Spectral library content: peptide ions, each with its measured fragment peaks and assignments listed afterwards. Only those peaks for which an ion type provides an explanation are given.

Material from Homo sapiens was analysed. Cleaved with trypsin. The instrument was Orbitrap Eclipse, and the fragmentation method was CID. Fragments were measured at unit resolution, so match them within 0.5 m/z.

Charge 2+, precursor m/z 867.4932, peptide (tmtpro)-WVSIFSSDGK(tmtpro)
(463.3, 18) [a1]; (491.3, 55) [b1]; (492.3, 18) [b1 13C]
(508.3, 100) [y2]; (509.3, 35) [y2 13C]; (590.3, 49) [b2]
(591.3, 18) [b2 13C]; (677.4, 32) [b3]; (710.4, 22) [y4]
(772.5, 19) [b4-18]; (790.5, 43) [b4]; (797.4, 41) [y5]
(798.4, 19) [y5 13C]; (937.6, 39) [b5]; (938.5, 25) [b5 13C]
(944.5, 68) [y6]; (945.5, 41) [y6 13C]; (1024.4, 18) [b6]
(1057.5, 17) [y7]; (1144.5, 58) [y8]; (1226.6, 77) [b8]
(1243.7, 47) [y9]; (1244.6, 44) [y9 13C]
ID confidence: 99%